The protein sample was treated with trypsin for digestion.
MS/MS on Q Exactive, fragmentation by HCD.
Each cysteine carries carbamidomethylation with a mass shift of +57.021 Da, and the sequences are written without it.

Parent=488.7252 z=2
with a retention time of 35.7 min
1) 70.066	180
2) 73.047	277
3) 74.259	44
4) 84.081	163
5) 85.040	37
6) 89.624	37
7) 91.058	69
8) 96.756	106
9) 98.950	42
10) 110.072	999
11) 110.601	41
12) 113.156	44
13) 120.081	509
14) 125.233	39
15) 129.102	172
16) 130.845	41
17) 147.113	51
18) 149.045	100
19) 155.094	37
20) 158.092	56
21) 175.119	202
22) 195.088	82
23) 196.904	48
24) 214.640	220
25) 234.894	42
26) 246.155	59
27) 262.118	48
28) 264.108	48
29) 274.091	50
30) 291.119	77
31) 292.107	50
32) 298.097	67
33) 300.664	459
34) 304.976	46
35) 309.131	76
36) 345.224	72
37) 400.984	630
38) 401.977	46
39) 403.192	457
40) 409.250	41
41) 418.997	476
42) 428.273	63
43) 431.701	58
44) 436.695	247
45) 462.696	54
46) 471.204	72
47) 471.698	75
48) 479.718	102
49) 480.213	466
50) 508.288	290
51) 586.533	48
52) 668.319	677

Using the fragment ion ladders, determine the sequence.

Precursor record: m/z 488.7252 | charge 2+ | neutral mass 975.436 Da.

y series, read from the C-terminus, starting from water plus a proton (19.018):
y1 175.119: +156.101 = R
y2 246.155: +71.036 = A
y3 345.224: +99.069 = V
y4 508.288: +163.064 = Y
y5 668.319: +160.031 = C(+57.02)
MH+ - last y ion: 308.12 = a gap (residues unknown)

These steps get as far as (308.12 Da)CYVAR, leaving the gaps open.

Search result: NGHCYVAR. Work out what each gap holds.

The gap of 308.12 is NGH, calculated 308.123.
Total: 975.434 Da calculated, 975.436 Da from the precursor.

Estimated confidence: secure
Annotation: immonium H 110.07, y5 668.32, precursor-NH3++ 480.21, y6++ 403.19, y4 508.29, y1 175.12, precursor-H2O++ 479.72, int. GH 195.09, b3-H2O 291.12, b3 309.13, y3 345.22, int. HC 298.10, y2 246.16, y7++ 431.70, y1-NH3 158.09, b3-NH3 292.11